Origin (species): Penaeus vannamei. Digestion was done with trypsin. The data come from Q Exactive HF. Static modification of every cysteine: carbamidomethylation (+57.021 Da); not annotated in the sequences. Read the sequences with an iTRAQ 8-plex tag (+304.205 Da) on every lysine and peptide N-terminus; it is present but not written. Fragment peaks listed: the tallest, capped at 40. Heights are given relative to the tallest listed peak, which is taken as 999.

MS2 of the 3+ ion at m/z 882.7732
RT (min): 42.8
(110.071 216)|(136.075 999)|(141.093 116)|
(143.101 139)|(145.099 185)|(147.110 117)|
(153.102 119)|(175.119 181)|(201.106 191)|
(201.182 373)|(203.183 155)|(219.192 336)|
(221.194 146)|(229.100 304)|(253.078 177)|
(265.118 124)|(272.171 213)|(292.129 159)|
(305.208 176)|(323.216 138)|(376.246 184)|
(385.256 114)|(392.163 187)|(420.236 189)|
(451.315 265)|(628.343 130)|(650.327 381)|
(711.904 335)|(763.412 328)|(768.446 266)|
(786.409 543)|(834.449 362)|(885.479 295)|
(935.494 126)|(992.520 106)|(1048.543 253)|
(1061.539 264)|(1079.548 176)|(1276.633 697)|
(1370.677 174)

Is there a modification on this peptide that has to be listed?
None.

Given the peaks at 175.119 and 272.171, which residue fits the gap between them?
The residue matching the gap of 97.052 is proline (P), residue mass 97.053.

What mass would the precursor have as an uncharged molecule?
Applying (m/z − 1.00728) × 3 yields 2645.298 Da.

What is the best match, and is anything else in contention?
DTEIATGSYQPMYVGTGGELPR - 99%

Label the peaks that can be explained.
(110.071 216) ?|(136.075 999) imm(Y)|(141.093 116) ?|
(143.101 139) ?|(145.099 185) ?|(147.110 117) ?|
(153.102 119) ?|(175.119 181) y1|(201.106 191) int. PM-CO|
(201.182 373) ?|(203.183 155) ?|(219.192 336) ?|
(221.194 146) ?|(229.100 304) int. PM|(253.078 177) ?|
(265.118 124) ?|(272.171 213) y2|(292.129 159) int. YQ|
(305.208 176) ?|(323.216 138) ?|(376.246 184) ?|
(385.256 114) y3|(392.163 187) int. PMY|(420.236 189) b1|
(451.315 265) ?|(628.343 130) y6|(650.327 381) b3|
(711.904 335) ?|(763.412 328) b4|(768.446 266) ?|
(786.409 543) y8|(834.449 362) b5|(885.479 295) y9|
(935.494 126) b6|(992.520 106) b7|(1048.543 253) y10|
(1061.539 264) b8-H2O|(1079.548 176) b8|(1276.633 697) y12|
(1370.677 174) b10

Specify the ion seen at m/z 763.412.
The ion at m/z 763.412 is b4, corresponding to the first 4 residues (DTEI), charge 1+.

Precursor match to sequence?
The calculated m/z comes out at 882.7723, for an error of +1.1 ppm.